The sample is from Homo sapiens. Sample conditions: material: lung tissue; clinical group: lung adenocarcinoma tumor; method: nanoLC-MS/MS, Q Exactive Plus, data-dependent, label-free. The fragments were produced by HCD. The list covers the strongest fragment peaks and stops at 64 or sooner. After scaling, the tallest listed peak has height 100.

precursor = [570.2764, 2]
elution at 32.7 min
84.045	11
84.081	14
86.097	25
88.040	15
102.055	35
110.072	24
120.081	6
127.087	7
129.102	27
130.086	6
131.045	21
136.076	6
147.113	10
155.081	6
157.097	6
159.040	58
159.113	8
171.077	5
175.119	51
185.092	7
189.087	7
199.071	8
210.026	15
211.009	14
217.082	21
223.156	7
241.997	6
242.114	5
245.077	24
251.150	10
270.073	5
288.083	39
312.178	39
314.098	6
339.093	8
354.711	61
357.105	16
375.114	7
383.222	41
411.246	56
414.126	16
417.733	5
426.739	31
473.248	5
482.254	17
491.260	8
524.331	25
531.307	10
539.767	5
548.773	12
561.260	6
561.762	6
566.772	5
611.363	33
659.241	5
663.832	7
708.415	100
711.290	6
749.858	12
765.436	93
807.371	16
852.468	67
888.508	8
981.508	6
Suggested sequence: [+43.0058]-DESGPSIVHR [confident, 99%]
Modified residues: carbamylation on the N-terminus; Elemental formula: C46H74N16O18; Calculated mass: 1138.5367 Da; Mass error: +1.4 ppm; Intensity explained: 79%; Bond coverage: 9 of 9; Precursor neutral mass: 1138.538 Da
What each peak is:
84.045	11 immonium E-H2O
84.081	14 n/a
86.097	25 immonium L/I
88.040	15 immonium D
102.055	35 immonium E
110.072	24 immonium H
120.081	6 n/a
127.087	7 GP-CO internal
129.102	27 n/a
130.086	6 n/a
131.045	21 a1
136.076	6 n/a
147.113	10 n/a
155.081	6 GP internal
157.097	6 PS-CO internal
159.040	58 b1
159.113	8 n/a
171.077	5 n/a
175.119	51 y1
185.092	7 PS internal
189.087	7 ES-CO internal
199.071	8 ES-H2O internal
210.026	15 n/a
211.009	14 n/a
217.082	21 ES internal
223.156	7 n/a
241.997	6 n/a
242.114	5 SGP internal
245.077	24 n/a
251.150	10 n/a
270.073	5 b2-H2O
288.083	39 b2
312.178	39 y2
314.098	6 n/a
339.093	8 n/a
354.711	61 y6++
357.105	16 b3-H2O
375.114	7 b3
383.222	41 y7++
411.246	56 y3
414.126	16 b4-H2O
417.733	5 y8-H2O++
426.739	31 y8++
473.248	5 n/a
482.254	17 y9-H2O++
491.260	8 y9++
524.331	25 y4
531.307	10 n/a
539.767	5 n/a
548.773	12 n/a
561.260	6 n/a
561.762	6 parent-NH3++
566.772	5 n/a
611.363	33 y5
659.241	5 n/a
663.832	7 n/a
708.415	100 y6
711.290	6 b7-H2O
749.858	12 n/a
765.436	93 y7
807.371	16 n/a
852.468	67 y8
888.508	8 n/a
981.508	6 y9